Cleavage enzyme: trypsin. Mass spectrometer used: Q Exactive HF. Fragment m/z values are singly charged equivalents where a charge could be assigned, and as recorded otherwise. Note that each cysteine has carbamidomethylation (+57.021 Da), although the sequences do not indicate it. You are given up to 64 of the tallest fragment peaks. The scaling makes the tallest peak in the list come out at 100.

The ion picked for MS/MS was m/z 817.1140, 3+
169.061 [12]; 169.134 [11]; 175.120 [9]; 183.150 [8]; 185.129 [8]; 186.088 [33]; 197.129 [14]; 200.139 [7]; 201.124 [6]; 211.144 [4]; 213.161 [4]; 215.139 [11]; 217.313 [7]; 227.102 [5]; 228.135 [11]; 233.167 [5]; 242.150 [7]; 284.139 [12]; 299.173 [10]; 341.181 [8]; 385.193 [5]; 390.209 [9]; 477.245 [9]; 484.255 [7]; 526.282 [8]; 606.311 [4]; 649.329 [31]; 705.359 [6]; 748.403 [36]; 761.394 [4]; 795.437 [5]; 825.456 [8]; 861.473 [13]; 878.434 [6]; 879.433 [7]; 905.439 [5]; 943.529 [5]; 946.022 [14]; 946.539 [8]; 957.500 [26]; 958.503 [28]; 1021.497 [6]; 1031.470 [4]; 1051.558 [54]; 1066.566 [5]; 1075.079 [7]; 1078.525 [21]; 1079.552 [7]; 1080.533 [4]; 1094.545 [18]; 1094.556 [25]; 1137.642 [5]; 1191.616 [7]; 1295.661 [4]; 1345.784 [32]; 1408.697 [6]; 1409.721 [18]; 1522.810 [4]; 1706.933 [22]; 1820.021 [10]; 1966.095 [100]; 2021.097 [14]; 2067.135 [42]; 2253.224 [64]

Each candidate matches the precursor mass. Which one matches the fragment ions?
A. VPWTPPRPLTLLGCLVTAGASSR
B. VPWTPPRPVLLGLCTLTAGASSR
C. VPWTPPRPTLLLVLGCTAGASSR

Answer A: VPWTPPRPLTLLGCLVTAGASSR. Matched fragment ions of the b and y series: 13 for A, 8 for B and 10 for C.

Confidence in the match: near certain, 99%
Fragment matches:
mz,ion
1966.095,y19
2253.224,y21
2067.135,y20
748.403,y8
649.329,y7
1078.525,y11
197.129,b2
861.473,y9
284.139,internal PW
215.139,internal LT
169.134,a2
175.120,y1
477.245,y5
183.150,internal PL-CO
1191.616,y12
484.255,b4
1021.497,y10
201.124,internal VT
211.144,internal PL
213.161,internal LV